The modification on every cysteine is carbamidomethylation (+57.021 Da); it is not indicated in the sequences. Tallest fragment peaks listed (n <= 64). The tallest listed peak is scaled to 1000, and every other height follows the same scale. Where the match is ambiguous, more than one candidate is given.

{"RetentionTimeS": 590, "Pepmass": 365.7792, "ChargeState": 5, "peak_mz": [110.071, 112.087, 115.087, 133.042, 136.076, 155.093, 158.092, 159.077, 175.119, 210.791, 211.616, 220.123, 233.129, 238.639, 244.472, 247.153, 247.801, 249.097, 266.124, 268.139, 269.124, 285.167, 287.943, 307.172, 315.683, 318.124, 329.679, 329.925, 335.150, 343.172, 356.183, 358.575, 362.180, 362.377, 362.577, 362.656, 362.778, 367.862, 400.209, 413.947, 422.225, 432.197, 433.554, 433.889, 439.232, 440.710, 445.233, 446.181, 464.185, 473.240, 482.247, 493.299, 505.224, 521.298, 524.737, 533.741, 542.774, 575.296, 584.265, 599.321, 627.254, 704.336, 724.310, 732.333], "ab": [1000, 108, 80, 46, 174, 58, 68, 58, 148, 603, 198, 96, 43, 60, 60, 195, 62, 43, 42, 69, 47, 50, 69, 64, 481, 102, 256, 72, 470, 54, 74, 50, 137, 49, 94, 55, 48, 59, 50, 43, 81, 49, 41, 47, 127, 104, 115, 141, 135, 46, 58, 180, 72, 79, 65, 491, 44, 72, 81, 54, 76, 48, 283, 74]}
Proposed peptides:
1. HQRVHTGERPYECR 99%
PTMs: only the fixed ones
Formula: C75H117N29O23S
Calculated monoisotopic mass: 1823.8598 Da
Precursor error: -0.1 ppm
Backbone bonds with an ion: 12 of 13
Observed mass: 1823.860 Da
Fragment assignments: imm(H) = 110.071 | imm(R-17) = 112.087 | imm(C(cam)) = 133.042 | imm(Y) = 136.076 | y1-17 = 158.092 | int TG = 159.077 | y1 = 175.119 | b3^2+ = 211.616 | b5^3+ = 220.123 | b2-17 = 249.097 | b2 = 266.124 | int QR = 285.167 | y2-17 = 318.124 | b5^2+ = 329.679 | y2 = 335.150 | int GER = 343.172 | precursor-18^5+ = 362.180 | precursor-17^5+ = 362.377 | precursor-17^5+ 13C = 362.577 | y5^2+ = 362.656 | precursor-17^5+ 13C2 = 362.778 | b9^3+ = 367.862 | b10^3+ = 400.209 | b3 = 422.225 | y6-17^2+ = 432.197 | y6^2+ = 440.710 | y3-18 = 446.181 | y3 = 464.185 | b8^2+ = 473.240 | a4 = 493.299 | y7^2+ = 505.224 | b4 = 521.298 | y8-18^2+ = 524.737 | y8^2+ = 533.741 | b9-17^2+ = 542.774 | y9^2+ = 584.265 | y4 = 627.254 | y5 = 724.310

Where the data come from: Sample conditions: run type: standard. Fragmentation was carried out by HCD. The sample consists of synthetic peptides.